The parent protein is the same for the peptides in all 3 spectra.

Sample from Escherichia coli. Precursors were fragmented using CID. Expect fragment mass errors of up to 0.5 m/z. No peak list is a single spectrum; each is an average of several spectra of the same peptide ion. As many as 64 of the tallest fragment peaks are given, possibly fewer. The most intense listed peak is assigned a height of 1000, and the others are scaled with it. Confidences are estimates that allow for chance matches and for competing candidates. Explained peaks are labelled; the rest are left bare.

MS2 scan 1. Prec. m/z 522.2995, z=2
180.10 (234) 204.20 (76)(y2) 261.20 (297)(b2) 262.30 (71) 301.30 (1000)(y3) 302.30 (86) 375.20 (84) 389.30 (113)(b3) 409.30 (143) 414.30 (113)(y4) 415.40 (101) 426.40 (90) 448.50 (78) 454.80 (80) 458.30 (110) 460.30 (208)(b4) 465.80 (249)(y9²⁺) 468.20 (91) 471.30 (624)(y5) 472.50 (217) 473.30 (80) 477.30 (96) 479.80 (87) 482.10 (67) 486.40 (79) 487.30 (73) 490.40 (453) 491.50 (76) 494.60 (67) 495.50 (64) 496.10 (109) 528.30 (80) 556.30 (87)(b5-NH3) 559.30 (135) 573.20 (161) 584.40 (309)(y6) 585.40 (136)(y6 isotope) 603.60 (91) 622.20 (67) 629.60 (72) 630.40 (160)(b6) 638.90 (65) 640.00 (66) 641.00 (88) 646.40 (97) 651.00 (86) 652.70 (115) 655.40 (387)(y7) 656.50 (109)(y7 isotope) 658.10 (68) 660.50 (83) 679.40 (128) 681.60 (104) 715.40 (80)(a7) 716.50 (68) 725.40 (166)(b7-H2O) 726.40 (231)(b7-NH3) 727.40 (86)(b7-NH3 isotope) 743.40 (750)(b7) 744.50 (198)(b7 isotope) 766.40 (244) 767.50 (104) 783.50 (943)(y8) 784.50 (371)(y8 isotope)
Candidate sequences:
- LM(ox)QALGLPGK (firm, 99%)

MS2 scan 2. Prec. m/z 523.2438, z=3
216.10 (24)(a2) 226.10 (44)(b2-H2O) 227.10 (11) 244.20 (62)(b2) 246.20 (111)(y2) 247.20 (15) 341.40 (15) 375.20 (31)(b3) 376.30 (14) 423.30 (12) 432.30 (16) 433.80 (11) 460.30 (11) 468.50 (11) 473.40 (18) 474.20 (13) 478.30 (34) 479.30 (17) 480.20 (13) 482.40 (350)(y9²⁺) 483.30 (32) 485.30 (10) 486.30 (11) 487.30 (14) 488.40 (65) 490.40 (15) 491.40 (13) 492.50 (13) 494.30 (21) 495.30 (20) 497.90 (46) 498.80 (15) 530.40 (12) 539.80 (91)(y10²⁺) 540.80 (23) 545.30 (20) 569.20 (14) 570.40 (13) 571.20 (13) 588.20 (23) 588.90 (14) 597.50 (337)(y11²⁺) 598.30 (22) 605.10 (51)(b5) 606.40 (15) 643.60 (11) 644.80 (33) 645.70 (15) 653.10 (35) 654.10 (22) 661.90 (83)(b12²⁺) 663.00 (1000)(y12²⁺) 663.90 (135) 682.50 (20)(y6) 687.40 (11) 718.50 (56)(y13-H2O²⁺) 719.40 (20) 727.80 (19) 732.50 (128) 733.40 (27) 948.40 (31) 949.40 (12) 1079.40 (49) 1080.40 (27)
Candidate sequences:
- NEMDDPALHIADAR (firm, 99%)

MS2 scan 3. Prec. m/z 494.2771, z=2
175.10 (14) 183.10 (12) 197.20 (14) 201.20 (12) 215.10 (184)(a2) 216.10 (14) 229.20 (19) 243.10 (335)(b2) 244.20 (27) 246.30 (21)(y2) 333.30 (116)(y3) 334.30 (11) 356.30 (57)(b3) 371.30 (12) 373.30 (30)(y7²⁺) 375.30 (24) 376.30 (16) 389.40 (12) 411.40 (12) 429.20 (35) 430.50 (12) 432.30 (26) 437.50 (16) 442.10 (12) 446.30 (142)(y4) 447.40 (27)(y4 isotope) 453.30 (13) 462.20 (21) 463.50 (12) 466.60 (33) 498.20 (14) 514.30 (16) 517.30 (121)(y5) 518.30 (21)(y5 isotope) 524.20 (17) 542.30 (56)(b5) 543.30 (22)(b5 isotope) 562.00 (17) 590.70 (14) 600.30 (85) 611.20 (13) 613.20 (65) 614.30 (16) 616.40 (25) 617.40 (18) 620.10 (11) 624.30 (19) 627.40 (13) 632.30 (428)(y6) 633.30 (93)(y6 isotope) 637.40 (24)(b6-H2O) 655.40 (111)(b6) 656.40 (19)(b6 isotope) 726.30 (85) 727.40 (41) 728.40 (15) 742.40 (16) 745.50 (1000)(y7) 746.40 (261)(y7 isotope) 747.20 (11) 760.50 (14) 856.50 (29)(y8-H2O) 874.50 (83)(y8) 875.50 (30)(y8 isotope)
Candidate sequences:
- IEIDALSAR (firm, 99%)

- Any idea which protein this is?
  Fe(2+) transporter FeoB (feoB, P33650).

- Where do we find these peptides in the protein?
  IEIDALSAR (132-140), NEMDDPALHIADAR (235-248), LMQALGLPGK (383-392).

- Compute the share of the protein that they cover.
  4% of the sequence (33 out of 773 residues).